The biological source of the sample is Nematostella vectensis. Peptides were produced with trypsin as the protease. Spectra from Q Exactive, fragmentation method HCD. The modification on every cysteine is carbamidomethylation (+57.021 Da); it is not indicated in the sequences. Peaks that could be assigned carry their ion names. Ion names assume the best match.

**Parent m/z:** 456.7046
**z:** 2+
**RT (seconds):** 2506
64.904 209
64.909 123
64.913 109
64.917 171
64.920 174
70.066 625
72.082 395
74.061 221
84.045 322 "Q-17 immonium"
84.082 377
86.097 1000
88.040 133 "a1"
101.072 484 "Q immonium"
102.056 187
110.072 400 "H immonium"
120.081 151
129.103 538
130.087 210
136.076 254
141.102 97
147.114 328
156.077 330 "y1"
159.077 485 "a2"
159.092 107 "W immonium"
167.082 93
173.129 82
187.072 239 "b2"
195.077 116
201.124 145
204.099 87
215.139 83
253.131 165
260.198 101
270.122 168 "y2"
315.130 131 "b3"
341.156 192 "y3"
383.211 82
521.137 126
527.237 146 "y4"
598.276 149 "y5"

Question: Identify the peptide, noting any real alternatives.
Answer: DAQAWANH [99%]

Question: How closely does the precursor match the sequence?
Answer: Since the calculated m/z is 456.7016, the error works out to +6.6 ppm.